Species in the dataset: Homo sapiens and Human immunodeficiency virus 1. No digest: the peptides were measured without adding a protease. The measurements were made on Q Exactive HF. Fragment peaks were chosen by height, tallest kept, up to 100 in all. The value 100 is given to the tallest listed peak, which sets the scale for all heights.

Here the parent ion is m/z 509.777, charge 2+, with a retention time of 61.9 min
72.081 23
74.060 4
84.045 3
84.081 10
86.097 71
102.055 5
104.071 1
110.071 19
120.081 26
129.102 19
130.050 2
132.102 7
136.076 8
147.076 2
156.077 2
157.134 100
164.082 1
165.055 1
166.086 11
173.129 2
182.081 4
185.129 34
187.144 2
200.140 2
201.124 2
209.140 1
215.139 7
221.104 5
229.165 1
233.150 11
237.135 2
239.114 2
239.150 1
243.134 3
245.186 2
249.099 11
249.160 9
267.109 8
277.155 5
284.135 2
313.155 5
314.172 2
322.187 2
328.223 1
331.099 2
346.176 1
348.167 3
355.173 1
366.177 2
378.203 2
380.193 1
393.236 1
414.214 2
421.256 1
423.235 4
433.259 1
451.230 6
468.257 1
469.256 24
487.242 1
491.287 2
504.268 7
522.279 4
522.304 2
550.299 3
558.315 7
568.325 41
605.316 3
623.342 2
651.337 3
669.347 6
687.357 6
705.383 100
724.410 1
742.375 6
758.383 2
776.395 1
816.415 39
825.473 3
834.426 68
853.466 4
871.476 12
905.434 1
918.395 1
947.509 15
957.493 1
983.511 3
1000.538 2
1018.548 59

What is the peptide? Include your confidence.
AIEHVRFF
Estimated probability: 0.99
Runners-up: none found

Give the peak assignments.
{"a2": 157.134, "y5": 705.383, "immonium L/I": 86.097, "y6": 834.426, "parent": 1018.548, "y4": 568.325, "y6-H2O": 816.415, "b2": 185.129, "immonium F": 120.081, "y3": 469.256, "immonium V": 72.081, "immonium H": 110.071, "y7": 947.509, "int EH-H2O": 249.099, "y1": 166.086, "int EH": 267.109, "int IE-CO": 215.139, "b4": 451.230, "y2": 313.155, "immonium E": 102.055, "int EHVR": 522.279, "a4": 423.235, "b7": 853.466, "immonium E-H2O": 84.045, "a7": 825.473, "int IE": 243.134, "int EHV-H2O": 348.167, "b5": 550.299, "int EHV": 366.177, "a5": 522.304, "int EH-CO": 239.114, "b3": 314.172, "int HV": 237.135, "int HVR": 393.236, "int IEH": 380.193, "int HV-CO": 209.140}

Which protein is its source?
SHC SH2 domain-binding protein 1 (SHCBP1, Q8NEM2, Homo sapiens), residues 194 to 201.

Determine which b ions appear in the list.
b2, b3, b4, b5 and b7.

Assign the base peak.
m/z 157.134, ion a2, the first 2 residues (AI), charge 1+, minus CO.